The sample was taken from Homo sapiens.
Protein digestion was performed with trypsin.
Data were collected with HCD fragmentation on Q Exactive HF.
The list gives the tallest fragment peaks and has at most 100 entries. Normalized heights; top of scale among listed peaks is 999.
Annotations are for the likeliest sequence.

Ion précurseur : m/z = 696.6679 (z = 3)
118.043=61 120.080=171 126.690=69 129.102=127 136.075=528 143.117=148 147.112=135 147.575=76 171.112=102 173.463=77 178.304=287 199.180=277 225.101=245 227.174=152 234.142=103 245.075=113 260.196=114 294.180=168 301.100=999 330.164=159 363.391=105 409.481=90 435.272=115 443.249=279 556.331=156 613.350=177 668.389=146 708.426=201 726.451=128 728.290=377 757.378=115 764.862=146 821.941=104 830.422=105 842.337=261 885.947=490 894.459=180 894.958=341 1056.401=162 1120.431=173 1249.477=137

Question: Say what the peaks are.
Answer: 147.11: y1 +K; 294.18: y2 +F; 728.29: y6; 842.34: y7 +N; 1120.43: y9 +DY; 1249.48: y10 +E; 227.17: b2 +LL; 443.25: b4 +TD; 556.33: b5 +I; 726.45: b7 +LG; 129.10: y1-H2O; 708.43: b7-H2O; 199.18: a2; 330.16: int(LTD); 120.08: imm F; 136.08: imm Y

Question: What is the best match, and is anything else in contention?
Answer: LLTDILGIEDYNGDM[+15.9949]DFK
P(correct): 99%
Close rivals: nothing close

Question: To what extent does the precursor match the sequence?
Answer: Using the theoretical m/z of 696.6662, one obtains an error of +2.4 ppm.

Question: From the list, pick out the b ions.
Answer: b2, b4, b5 and b7.

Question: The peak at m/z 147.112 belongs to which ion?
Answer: What appears at m/z 147.112 is y1, namely the last residue (K), charge 1+.